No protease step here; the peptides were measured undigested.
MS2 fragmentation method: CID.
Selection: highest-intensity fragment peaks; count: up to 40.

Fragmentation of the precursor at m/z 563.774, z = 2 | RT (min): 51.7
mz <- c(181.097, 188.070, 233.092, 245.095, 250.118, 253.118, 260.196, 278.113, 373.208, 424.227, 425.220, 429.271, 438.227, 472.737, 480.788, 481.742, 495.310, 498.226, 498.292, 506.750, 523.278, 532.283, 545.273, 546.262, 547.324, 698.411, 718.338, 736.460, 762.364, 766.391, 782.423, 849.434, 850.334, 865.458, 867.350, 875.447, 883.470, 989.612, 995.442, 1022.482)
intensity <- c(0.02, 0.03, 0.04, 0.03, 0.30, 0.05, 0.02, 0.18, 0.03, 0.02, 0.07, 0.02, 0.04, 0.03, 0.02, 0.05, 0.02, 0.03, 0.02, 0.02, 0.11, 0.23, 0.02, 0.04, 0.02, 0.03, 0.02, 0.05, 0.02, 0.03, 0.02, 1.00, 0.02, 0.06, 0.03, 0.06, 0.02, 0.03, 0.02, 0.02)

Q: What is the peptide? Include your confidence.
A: NYPDEFTKL
P(correct): 0.99

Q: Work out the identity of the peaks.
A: a2 (250.118), y2 (260.196), b2 (278.113), y7^2 (425.220), b8^2 (498.226), y8^2 (506.750), int PDEFTK (718.338), y7 (849.434), b7 (867.350), b8 (995.442)

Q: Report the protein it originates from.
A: Neurofibromin (NF1, P21359), residues 226 to 234.

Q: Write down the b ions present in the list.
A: b2, b7 and b8.